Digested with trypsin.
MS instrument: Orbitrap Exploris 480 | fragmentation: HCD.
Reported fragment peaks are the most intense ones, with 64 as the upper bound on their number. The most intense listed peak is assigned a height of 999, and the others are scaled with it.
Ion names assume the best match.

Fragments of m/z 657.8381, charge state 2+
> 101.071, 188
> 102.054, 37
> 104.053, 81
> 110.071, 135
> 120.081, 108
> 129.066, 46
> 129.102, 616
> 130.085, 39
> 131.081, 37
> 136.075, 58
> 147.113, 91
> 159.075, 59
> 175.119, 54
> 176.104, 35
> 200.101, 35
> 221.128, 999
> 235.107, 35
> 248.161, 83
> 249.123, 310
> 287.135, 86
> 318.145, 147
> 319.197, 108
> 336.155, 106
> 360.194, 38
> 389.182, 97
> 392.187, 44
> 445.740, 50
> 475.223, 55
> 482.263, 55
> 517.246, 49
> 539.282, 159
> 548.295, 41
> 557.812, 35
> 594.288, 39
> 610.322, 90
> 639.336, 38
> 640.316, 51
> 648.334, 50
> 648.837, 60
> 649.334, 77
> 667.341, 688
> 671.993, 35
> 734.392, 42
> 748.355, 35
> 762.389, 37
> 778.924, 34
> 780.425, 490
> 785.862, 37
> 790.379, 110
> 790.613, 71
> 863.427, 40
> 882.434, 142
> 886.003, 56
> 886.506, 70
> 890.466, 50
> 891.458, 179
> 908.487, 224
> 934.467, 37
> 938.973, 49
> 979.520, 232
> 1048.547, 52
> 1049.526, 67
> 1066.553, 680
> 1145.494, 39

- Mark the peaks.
  147.113 = y1+; 248.161 = y2+; 319.197 = y3+; 482.263 = y4+; 539.282 = y5+; 610.322 = y6+; 667.341 = y7+; 780.425 = y8+; 908.487 = y9+; 979.520 = y10+; 1066.553 = y11+; 249.123 = b2+; 336.155 = b3+; 648.334 = b6+; 129.102 = y1-H2O+; 130.085 = y1-NH3+; 890.466 = y9-H2O+; 891.458 = y9-NH3+; 445.740 = y9-H2O++; 1048.547 = y11-H2O+; 1049.526 = y11-NH3+; 318.145 = b3-H2O+; 389.182 = b4-H2O+; 517.246 = b5-H2O+; 221.128 = a2+; 648.837 = p-H2O++; 129.066 = int. GA; 131.081 = int. SA-CO; 159.075 = int. SA; 200.101 = int. AQ; 235.107 = int. FS; 287.135 = int. SAQ; 101.071 = Q immonium; 120.081 = F immonium; 136.075 = Y immonium; 649.334 = p-H2O++ M+1

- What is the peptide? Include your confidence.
  TFSAQLGAGYATK (confidence 99%)

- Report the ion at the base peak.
  The signal at m/z 221.128 corresponds to a2+, namely the first 2 residues (TF), charge 1+, minus CO.